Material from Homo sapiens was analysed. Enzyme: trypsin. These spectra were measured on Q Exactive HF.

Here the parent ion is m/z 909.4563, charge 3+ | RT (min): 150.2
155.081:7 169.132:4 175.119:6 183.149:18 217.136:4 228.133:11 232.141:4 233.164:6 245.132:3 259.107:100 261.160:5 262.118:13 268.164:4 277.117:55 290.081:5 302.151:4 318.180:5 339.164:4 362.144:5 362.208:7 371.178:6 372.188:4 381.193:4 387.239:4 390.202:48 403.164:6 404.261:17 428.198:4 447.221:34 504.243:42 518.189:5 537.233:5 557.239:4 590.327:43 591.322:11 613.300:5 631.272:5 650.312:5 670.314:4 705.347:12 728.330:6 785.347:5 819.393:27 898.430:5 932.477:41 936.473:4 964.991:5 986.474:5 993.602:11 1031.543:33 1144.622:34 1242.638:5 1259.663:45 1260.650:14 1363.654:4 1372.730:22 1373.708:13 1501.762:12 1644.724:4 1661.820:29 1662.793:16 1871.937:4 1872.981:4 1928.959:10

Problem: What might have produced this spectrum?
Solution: [Acetyl]-SFLGGFFGPIC[Carbamidomethyl]EIDIVLNDGETRK - 0.99

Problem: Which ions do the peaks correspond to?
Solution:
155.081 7 GP internal
169.132 4 none
175.119 6 none
183.149 18 none
217.136 4 none
228.133 11 LN internal
232.141 4 none
233.164 6 FL-CO internal
245.132 3 none
259.107 100 b2-H2O
261.160 5 FL internal
262.118 13 GGF internal
268.164 4 GPI internal
277.117 55 b2
290.081 5 C[Carbamidomethyl]E internal
302.151 4 FGP internal
318.180 5 FLG internal
339.164 4 none
362.144 5 none
362.208 7 a3
371.178 6 none
372.188 4 b3-H2O
381.193 4 none
387.239 4 y3-NH3
390.202 48 b3
403.164 6 IC[Carbamidomethyl]E internal
404.261 17 y3
428.198 4 GPIC[Carbamidomethyl] internal
447.221 34 b4
504.243 42 b5
518.189 5 C[Carbamidomethyl]EID internal
537.233 5 none
557.239 4 none
590.327 43 y5
591.322 11 none
613.300 5 PIC[Carbamidomethyl]EI internal
631.272 5 none
650.312 5 none
670.314 4 none
705.347 12 y6
728.330 6 PIC[Carbamidomethyl]EID internal
785.347 5 none
819.393 27 y7
898.430 5 none
932.477 41 y8
936.473 4 y16++
964.991 5 y17++
986.474 5 none
993.602 11 none
1031.543 33 y9
1144.622 34 y10
1242.638 5 y11-NH3
1259.663 45 y11
1260.650 14 none
1363.654 4 none
1372.730 22 y12
1373.708 13 none
1501.762 12 y13
1644.724 4 none
1661.820 29 y14
1662.793 16 none
1871.937 4 y16
1872.981 4 none
1928.959 10 y17

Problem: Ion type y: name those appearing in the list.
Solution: y3, y5, y6, y7, y8, y9, y10, y11, y12, y13, y14, y16 and y17.

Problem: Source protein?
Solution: Vacuolar protein sorting-associated protein 26A (VPS26A, O75436), residues 2 to 25.

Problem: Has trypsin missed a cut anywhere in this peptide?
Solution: Missed cleavage count: 1; located after R23.